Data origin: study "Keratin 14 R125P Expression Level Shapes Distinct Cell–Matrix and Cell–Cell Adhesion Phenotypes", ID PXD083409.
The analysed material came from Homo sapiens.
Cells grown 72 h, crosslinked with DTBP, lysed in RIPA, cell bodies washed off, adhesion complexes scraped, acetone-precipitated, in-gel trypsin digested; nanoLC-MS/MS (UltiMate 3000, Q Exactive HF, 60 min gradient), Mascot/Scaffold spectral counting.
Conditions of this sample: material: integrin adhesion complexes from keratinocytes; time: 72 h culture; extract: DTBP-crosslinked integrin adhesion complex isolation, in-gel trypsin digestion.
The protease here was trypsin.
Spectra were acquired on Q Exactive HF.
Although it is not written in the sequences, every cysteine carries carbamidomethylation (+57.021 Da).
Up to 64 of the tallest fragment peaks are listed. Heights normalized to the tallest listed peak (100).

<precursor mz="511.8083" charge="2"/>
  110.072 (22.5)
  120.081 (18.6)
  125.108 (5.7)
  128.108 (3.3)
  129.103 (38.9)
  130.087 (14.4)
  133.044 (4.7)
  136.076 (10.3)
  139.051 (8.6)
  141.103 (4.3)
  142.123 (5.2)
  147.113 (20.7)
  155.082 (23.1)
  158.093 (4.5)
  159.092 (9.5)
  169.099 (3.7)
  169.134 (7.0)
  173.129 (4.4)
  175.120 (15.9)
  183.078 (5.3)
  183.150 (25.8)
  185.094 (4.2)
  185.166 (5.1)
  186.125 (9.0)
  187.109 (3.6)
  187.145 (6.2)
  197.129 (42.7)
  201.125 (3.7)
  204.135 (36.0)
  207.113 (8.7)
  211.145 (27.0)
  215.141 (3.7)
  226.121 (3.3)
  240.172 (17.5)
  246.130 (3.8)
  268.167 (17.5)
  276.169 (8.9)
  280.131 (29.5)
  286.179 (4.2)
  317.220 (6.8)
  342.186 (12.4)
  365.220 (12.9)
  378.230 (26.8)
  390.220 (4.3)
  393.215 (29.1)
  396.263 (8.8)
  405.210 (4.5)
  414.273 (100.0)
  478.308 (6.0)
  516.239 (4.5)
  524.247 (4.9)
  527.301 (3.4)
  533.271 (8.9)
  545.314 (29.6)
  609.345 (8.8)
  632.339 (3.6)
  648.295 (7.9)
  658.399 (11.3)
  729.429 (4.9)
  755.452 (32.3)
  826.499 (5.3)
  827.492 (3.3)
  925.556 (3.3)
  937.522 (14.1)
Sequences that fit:
1. IT[-18.0106]APLMPLGK, probability 0.85
PTMs: dehydration on T2 | Chemical formula: C48H83N11O11S | Calculated monoisotopic mass: 1021.5994 Da | Share of listed intensity explained: 64% | Cleavages seen: 8 of 9 | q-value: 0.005 | Protein match: Laminin subunit gamma-2 (LAMC2, Q13753) | Protein positions: 296-305 | Measured neutral mass: 1021.602 Da | Order not shown by the fragments: I1-T2
What each peak is:
147.113 y1
204.135 y2
317.220 y3
414.273 y4
545.314 y5
658.399 y6
755.452 y7
378.230 y7 2+
197.129 b2
268.167 b3
365.220 b4
478.308 b5
609.345 b6
129.103 y1-H2O
130.087 y1-NH3
186.125 y2-H2O
187.109 y2-NH3
396.263 y4-H2O
169.134 a2
240.172 a3
141.103 internal-AP-CO
155.082 internal-T[-18.0106]A
169.099 internal-AP
183.150 internal-PL-CO
211.145 internal-PL
342.186 internal-PLM